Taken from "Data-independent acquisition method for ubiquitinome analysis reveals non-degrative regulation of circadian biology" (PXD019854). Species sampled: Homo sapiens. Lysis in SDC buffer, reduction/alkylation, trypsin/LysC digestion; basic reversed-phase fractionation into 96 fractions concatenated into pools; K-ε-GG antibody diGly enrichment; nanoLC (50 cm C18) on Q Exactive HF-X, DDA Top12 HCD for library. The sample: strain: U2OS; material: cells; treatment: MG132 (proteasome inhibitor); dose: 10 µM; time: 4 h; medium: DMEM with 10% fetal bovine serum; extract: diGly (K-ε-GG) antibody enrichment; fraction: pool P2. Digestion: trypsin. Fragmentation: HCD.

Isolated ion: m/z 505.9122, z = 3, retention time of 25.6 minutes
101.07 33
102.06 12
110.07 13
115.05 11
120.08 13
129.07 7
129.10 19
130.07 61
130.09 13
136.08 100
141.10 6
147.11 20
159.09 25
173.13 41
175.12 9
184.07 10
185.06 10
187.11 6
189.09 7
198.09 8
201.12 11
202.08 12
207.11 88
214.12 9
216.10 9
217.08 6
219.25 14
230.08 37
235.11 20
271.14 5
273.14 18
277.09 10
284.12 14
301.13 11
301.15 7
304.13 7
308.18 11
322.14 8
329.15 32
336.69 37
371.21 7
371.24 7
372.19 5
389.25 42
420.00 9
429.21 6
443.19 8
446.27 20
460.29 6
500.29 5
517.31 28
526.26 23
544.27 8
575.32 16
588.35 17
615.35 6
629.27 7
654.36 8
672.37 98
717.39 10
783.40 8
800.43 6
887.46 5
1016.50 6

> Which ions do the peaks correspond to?
147.11: y1, 389.25: y2, 575.32: y4, 672.37: y5, 336.69: y5^2, 800.43: y6, 887.46: y7, 230.08: b2, 329.15: b3, 443.19: b4, 629.27: b5, 129.10: y1-H2O, 130.09: y1-NH3, 371.24: y2-H2O, 500.29: y3-H2O, 654.36: y5-H2O, 783.40: y6-NH3, 202.08: a2, 301.15: a3, 284.12: internal-PGE, 429.21: internal-GEK(+114.04), 526.26: internal-PGEK(+114.04), 101.07: imm(Q), 102.06: imm(E), 159.09: imm(W)

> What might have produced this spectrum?
1. NDVNWSQPGEK(+114.04)K (99%)